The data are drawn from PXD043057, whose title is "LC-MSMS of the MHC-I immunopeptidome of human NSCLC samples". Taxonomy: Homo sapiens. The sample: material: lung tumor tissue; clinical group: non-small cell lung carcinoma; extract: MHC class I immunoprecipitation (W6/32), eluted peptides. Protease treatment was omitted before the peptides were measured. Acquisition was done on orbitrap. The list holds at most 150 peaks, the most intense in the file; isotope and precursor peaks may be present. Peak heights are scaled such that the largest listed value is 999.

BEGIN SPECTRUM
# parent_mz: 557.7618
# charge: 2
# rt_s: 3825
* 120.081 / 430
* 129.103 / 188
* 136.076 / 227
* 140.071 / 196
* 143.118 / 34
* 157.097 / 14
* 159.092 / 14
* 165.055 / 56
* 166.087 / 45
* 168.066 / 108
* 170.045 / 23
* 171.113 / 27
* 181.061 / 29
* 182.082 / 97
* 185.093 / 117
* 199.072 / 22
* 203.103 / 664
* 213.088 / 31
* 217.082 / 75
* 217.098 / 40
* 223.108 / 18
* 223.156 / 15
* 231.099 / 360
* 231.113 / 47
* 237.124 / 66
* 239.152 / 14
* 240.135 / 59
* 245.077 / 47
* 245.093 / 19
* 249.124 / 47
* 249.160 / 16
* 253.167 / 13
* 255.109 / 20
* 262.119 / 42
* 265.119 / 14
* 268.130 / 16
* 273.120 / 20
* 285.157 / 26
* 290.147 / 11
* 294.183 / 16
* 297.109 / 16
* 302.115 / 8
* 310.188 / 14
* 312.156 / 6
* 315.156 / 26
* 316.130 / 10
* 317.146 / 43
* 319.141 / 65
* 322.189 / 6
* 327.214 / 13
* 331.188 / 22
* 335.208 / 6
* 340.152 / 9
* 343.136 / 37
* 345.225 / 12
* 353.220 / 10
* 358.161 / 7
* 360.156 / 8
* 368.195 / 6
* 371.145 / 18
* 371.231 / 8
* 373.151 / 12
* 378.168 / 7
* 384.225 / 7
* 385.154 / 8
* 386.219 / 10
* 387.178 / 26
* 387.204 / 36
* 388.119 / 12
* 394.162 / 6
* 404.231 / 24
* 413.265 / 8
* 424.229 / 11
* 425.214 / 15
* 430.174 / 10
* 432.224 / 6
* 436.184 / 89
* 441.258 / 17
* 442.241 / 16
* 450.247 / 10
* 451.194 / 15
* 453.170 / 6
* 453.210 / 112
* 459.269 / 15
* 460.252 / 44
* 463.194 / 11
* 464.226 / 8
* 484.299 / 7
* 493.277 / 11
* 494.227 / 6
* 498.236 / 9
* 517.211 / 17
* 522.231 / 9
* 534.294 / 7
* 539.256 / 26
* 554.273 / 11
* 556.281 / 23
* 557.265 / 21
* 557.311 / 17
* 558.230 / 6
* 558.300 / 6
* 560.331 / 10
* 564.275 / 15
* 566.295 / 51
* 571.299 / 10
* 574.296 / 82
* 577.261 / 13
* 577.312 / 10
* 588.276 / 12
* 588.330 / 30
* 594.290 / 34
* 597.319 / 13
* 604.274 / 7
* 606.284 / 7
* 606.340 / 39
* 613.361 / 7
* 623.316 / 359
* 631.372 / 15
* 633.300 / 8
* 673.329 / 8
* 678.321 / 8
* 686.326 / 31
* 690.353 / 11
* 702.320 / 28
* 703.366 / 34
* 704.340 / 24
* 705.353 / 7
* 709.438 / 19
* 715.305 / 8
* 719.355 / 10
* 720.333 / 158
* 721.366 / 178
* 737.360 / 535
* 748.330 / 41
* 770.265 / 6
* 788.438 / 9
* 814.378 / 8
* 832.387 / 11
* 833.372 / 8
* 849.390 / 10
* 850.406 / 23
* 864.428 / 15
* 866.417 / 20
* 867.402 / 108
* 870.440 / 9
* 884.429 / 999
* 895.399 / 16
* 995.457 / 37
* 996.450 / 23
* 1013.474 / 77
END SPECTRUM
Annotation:
m/z 120.081: immonium F
m/z 136.076: immonium Y
m/z 143.118: int(GI-CO)
m/z 171.113: int(GI)
m/z 182.082: y1
m/z 203.103: a2
m/z 213.088: b2-H2O
m/z 231.099: b2
m/z 262.119: int(FN)
m/z 285.157: int(NGI)
m/z 297.109: y2
m/z 319.141: int(FNG)
m/z 327.214: int(GIR)
m/z 360.156: b3-H2O
m/z 378.168: b3
m/z 432.224: int(FNGI)
m/z 436.184: y3-NH3
m/z 441.258: int(NGIR)
m/z 442.241: int(GIRD)
m/z 453.210: y3
m/z 498.236: y8-H2O(2+)
m/z 566.295: y4
m/z 606.284: y5-NH3
m/z 623.316: y5
m/z 719.355: y6-H2O
m/z 720.333: y6-NH3
m/z 737.360: y6
m/z 866.417: y7-H2O
m/z 867.402: y7-NH3
m/z 884.429: y7
m/z 995.457: y8-H2O
m/z 1013.474: y8
Sequence: TEFNGIRDY
Match probability: 99%
Mods: none | Monoisotopic mass: 1113.5091 Da | Error: -0.0 ppm | Intensity explained: 61% | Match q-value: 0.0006 | Neutral mass: 1113.509 Da